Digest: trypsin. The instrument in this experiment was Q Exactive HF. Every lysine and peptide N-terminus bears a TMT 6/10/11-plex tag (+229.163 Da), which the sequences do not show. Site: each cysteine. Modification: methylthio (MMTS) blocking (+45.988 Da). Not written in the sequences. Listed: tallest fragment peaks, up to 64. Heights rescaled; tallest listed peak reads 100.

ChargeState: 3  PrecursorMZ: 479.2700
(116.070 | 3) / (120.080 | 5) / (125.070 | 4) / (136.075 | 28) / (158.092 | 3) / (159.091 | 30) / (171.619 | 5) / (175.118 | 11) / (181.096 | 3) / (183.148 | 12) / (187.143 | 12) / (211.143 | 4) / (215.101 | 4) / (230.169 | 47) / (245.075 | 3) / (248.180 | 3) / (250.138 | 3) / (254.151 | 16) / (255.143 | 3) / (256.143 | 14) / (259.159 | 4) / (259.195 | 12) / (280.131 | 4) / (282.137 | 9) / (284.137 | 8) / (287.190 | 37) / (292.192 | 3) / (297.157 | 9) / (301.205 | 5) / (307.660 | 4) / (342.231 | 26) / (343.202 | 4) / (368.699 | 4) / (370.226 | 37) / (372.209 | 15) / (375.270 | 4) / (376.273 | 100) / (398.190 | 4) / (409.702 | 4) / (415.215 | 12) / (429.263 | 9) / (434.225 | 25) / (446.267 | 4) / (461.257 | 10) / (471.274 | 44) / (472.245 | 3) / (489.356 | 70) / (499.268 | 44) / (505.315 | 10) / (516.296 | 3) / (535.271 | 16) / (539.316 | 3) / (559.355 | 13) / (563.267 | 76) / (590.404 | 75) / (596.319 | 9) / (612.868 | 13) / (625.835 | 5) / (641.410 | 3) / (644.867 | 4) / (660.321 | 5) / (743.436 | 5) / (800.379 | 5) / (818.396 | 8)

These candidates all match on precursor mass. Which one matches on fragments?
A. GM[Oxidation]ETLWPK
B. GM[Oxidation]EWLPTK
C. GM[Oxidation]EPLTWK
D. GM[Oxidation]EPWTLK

D
b and y ions matched: 4 for A, 4 for B, 5 for C and 7 for D.

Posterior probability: 99%
Matched peaks: 159.091 is immonium W, 230.169 is tag ion, 256.143 is int(PW-28), 259.195 is a1, 284.137 is int(PW), 287.190 is b1, 370.226 is b2-64, 376.273 is y1, 434.225 is b2, 489.356 is y2, 499.268 is b3-64, 535.271 is a3, 563.267 is b3, 590.404 is y3, 596.319 is b4-64, 660.321 is b4